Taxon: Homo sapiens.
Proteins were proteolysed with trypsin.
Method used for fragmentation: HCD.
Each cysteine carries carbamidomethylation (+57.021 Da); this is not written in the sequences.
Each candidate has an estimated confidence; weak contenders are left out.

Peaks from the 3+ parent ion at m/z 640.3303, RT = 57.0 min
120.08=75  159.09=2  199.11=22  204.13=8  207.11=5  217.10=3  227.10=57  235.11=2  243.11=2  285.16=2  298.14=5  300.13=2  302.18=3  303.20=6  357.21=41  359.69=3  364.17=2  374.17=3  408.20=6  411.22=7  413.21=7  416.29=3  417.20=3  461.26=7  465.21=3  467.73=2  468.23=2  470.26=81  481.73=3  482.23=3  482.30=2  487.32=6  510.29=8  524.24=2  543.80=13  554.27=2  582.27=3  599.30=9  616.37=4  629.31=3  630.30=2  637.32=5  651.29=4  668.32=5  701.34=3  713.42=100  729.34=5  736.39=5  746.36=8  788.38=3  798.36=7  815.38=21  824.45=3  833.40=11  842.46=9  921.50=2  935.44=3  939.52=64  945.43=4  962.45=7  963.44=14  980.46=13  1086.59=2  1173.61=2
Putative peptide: LGNQWFSFPEPEALVGK [near certain, 99%]
Modifications: none
Elemental formula: C91H131N21O25
Theoretical neutral mass: 1917.9625 Da
Explained intensity: 90%
Species: Homo sapiens
Neutral mass: 1917.969 Da
Interpreted peaks:
mz,ion
713.42,y7
470.26,y9++
120.08,F immonium
939.52,y9
227.10,int(PE)
357.21,y7++
199.11,int(PE-CO)
815.38,b7-H2O
963.44,b8-NH3
543.80,y10++
980.46,b8
833.40,b7
842.46,y8
599.30,b5
204.13,y2
510.29,int(PEALV)
746.36,b6
962.45,b8-H2O
413.21,b4
461.26,y9-H2O++
411.22,int(PEAL)
487.32,y5
303.20,y3
207.11,int(FS-CO)
637.32,int(PEPEAL)
298.14,int(PEA)
729.34,b6-NH3
616.37,y6
582.27,b5-NH3
374.17,int(FPE)
416.29,y4
824.45,y8-H2O
217.10,int(FS-H2O)
243.11,int(NQ)
524.24,int(PEPEA)
1173.61,y11
285.16,b3
235.11,int(FS)
921.50,y9-H2O
1086.59,y10
159.09,W immonium